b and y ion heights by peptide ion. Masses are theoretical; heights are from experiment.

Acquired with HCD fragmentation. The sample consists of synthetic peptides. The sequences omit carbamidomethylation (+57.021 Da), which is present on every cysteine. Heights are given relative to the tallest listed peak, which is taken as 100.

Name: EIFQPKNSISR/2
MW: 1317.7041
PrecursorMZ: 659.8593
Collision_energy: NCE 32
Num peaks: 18
175.119 5 y1
243.134 19 b2
262.151 2 y2
352.706 1 y6++
375.235 1 y3
390.202 5 b3
401.233 11 y7++
462.267 3 y4
465.262 1 y8++
518.261 1 b4
538.796 12 y9++
576.310 7 y5
595.338 2 y10++
704.405 5 y6
801.458 100 y7
857.452 1 b7
929.516 12 y8
1076.585 16 y9

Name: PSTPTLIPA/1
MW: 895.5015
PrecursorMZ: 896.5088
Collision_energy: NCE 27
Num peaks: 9
187.108 2 y2
286.140 6 b3
300.192 1 y3
383.193 1 b4
484.240 7 b5
597.324 61 b6
611.376 5 y6
710.408 100 b7
807.461 3 b8

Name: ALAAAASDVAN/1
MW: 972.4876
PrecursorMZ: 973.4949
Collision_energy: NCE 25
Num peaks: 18
133.061 1 y1
185.128 3 b2
204.098 7 y2
256.166 16 b3
303.166 4 y3
327.203 40 b4
398.240 86 b5
418.193 3 y4
469.277 90 b6
505.225 14 y5
556.309 28 b7
576.262 18 y6
647.299 13 y7
671.336 100 b8
718.337 7 y8
770.404 95 b9
789.374 4 y9
841.441 28 b10

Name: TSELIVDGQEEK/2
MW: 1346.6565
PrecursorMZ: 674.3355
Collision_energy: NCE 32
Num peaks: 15
147.113 21 y1
189.087 23 b2
276.155 6 y2
318.130 54 b3
405.198 5 y3
431.214 43 b4
533.257 3 y4
544.298 7 b5
590.278 30 y5
705.305 76 y6
804.373 100 y7
917.457 48 y8
1030.542 18 y9
1159.584 6 y10
1201.558 3 b11

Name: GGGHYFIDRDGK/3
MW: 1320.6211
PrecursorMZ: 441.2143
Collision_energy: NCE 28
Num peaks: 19
115.050 9 b2
147.113 22 y1
172.072 5 b3
204.134 61 y2
238.135 17 y4++
309.131 17 b4
352.190 6 y6++
424.190 9 b8++
425.725 17 y7++
472.194 11 b5
507.256 38 y8++
559.754 100 b10++
575.786 21 y9++
588.265 17 b11++
590.289 38 y5
604.296 16 y10++
619.262 24 b6
703.373 15 y6
850.442 9 y7

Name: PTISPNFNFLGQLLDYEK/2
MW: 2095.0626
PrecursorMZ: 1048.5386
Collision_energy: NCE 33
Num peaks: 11
147.113 25 y1
199.108 80 b2
312.192 23 b3
399.224 100 b4
554.246 21 y4
667.330 28 y5
780.414 30 y6
849.430 20 y14++
965.494 92 y8
1078.578 67 y9
1339.689 28 y11

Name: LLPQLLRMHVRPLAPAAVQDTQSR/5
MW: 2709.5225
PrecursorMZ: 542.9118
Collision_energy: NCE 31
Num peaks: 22
175.119 25 y1
227.175 36 b2
246.132 6 y4++
262.151 18 y2
367.675 6 y6++
390.210 27 y3
417.209 4 y7++
491.257 61 y4
547.004 4 b14+++
603.034 9 b16+++
606.284 100 y5
626.332 3 y17+++
626.713 4 b17+++
677.360 3 y13++
734.343 72 y6
753.755 4 y20+++
796.441 4 y21+++
820.003 9 b14++
833.411 7 y7
904.048 19 b16++
939.567 32 b17++
989.101 3 b18++

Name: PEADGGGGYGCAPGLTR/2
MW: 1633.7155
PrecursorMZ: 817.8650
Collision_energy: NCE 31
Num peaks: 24
175.119 13 y1
227.103 92 b2
276.167 17 y2
298.140 56 b3
413.167 59 b4
446.272 8 y4
470.188 6 b5
543.325 100 y5
614.362 35 y6
641.253 5 b8
704.817 15 y15++
774.393 20 y7
804.316 11 b9
831.414 80 y8
994.477 25 y9
1021.368 6 b11
1051.499 36 y10
1092.405 8 b12
1108.520 43 y11
1165.542 34 y12
1222.563 81 y13
1337.590 63 y14
1408.627 71 y15
1537.670 16 y16

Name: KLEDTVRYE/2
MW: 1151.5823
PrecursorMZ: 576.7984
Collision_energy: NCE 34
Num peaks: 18
148.060 10 y1
242.186 24 b2
311.124 10 y2
334.174 1 y5++
371.229 9 b3
421.740 10 b7++
467.225 11 y3
486.256 9 b4
503.272 5 b8++
566.293 10 y4
587.304 1 b5
667.341 42 y5
686.372 2 b6
782.368 36 y6
842.473 1 b7
911.411 100 y7
1005.536 1 b8
1024.495 75 y8

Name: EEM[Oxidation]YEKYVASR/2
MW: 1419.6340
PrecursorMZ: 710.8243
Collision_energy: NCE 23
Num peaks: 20
175.119 9 y1
259.092 7 b2
262.151 9 y2
333.188 26 y3
406.128 17 b3
432.257 26 y4
508.264 3 y8++
569.191 6 b4
581.782 100 y9++
595.320 49 y5
646.303 51 y10++
698.234 22 b5
723.415 49 y6
826.329 3 b6
852.457 28 y7
989.392 8 b7
1015.521 30 y8
1088.460 8 b8
1162.556 3 y9
1246.530 2 b10

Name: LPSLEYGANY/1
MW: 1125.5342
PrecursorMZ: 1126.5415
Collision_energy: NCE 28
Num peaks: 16
211.144 11 b2
296.124 15 y2
298.176 33 b3
367.161 4 y3
411.260 17 b4
424.183 7 y4
540.303 100 b5
587.246 41 y5
703.366 67 b6
716.289 13 y6
760.388 31 b7
829.373 6 y7
831.425 59 b8
916.405 3 y8
945.468 45 b9
1013.457 30 y9

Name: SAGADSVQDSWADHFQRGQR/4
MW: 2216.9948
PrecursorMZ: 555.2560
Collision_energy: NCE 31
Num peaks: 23
159.076 43 b2
175.119 10 y1
216.098 23 b3
287.135 8 b4
463.225 4 y11+++
464.747 37 y7++
489.194 6 b6
522.260 13 y8++
544.254 18 y13+++
557.779 29 y9++
577.277 9 y14+++
588.262 5 b7
606.287 12 y15+++
644.630 19 y16+++
650.818 26 y10++
687.316 10 y18+++
694.334 55 y11++
751.848 71 y12++
815.877 100 y13++
865.411 24 y14++
908.927 19 y15++
928.486 5 y7
966.441 13 y16++

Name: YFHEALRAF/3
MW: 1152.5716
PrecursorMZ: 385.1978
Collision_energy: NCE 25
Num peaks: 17
166.086 5 y1
224.603 1 b3++
237.123 2 y2
289.124 2 b4++
324.642 1 b5++
393.224 12 y3
422.227 48 y7++
448.198 7 b3
459.235 3 b7++
494.754 1 b8++
495.761 100 y8++
506.309 21 y4
577.241 2 b4
577.346 21 y5
648.278 2 b5
706.388 49 y6
843.447 2 y7

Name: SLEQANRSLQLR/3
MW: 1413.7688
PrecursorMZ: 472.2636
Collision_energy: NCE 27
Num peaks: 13
175.119 1 y1
201.123 12 b2
288.203 1 y2
330.166 1 b3
386.743 1 y6++
416.262 2 y3
443.764 4 y7++
479.283 11 y8++
529.346 1 y4
543.312 25 y9++
607.834 100 y10++
616.378 1 y5
664.376 4 y11++